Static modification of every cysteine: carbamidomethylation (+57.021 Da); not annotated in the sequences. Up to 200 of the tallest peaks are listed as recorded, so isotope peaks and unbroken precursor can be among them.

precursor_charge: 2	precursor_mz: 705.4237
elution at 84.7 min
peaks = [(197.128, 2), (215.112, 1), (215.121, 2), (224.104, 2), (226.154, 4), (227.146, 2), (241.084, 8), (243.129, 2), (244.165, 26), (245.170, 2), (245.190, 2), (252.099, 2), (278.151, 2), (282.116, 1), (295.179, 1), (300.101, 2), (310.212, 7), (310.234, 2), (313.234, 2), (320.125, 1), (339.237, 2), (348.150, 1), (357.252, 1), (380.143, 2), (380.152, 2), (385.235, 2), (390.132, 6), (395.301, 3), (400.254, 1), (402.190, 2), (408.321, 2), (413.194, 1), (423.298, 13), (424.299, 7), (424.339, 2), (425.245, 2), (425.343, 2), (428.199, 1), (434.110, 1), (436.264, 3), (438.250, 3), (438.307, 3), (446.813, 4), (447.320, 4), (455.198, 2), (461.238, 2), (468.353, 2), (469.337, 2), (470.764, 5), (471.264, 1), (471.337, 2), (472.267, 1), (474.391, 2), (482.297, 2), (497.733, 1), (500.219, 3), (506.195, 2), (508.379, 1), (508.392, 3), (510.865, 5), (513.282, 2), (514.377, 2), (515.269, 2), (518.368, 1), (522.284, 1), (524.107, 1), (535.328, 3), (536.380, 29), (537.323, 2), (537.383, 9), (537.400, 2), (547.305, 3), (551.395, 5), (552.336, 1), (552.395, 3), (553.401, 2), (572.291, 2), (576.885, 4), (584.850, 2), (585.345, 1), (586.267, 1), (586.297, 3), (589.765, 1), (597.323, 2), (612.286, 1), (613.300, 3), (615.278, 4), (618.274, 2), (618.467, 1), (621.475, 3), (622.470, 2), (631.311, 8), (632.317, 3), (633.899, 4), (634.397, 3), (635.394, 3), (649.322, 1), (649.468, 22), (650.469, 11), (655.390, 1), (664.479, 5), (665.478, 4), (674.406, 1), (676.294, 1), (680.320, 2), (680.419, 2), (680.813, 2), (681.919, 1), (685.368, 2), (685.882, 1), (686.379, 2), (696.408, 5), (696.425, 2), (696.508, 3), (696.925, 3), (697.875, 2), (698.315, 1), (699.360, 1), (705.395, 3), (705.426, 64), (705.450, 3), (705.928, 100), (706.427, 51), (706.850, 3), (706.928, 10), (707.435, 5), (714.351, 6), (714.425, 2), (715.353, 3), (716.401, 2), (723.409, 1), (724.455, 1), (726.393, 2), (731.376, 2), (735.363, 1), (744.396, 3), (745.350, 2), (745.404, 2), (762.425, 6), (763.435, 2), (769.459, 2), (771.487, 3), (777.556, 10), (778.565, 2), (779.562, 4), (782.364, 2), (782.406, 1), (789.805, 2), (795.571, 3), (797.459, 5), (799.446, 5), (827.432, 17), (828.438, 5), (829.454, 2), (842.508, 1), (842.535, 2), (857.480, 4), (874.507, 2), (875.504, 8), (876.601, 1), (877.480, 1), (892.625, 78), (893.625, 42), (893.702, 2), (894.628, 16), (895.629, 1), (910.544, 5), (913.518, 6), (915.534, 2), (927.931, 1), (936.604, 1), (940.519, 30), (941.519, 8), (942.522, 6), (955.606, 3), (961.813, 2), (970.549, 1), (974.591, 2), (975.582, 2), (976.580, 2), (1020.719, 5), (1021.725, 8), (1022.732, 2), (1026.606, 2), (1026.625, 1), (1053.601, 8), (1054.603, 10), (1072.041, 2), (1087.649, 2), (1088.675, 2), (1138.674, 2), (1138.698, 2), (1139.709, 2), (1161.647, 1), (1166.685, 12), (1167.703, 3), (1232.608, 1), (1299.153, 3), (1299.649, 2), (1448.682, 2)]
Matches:
- [Acetyl]-TDMKPVLLLLPK (99%)
PTMs: acetylation on the N-terminus; Chemical formula: C66H116N14O17S; Explained intensity: 66%; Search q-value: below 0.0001
Fragment matches: 197.13 int PV, 226.15 y2-18, 241.08 b2-18, 244.17 y2, 245.17 y2 isotope, 310.21 int PVL, 339.24 y3-18, 357.25 y3, 390.13 b3, 423.30 int PVLL, 424.30 int PVLL isotope, 438.31 y8-17^2, 446.81 y8^2, 470.76 b8^2, 471.26 b8^2 isotope, 500.22 b4-18, 510.87 y9^2, 536.38 int PVLLL, 537.38 int PVLLL isotope, 615.28 b5, 633.90 y11^2, 634.40 y11^2 isotope, 649.47 int PVLLLL, 650.47 int PVLLLL isotope, 696.43 parent-18^2, 696.51 y6, 696.93 parent-18^2 isotope, 705.43 parent^2, 705.93 parent^2 isotope, 706.43 parent^2 2nd isotope, 706.93 parent^2 3rd isotope, 714.35 b6, 715.35 b6 isotope, 795.57 y7, 827.43 b7, 828.44 b7 isotope, 892.63 y8, 893.63 y8 isotope, 894.63 y8 2nd isotope, 895.63 y8 3rd isotope, 940.52 b8, 941.52 b8 isotope, 942.52 b8 2nd isotope, 1020.72 y9, 1053.60 b9, 1054.60 b9 isotope, 1138.70 a10, 1139.71 a10 isotope, 1166.69 b10

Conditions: The sample derives from Adineta vaga. Sample conditions: material: whole animal soluble protein extract. The digest was prepared with trypsin. The experiment used timsTOF Pro as its mass spectrometer.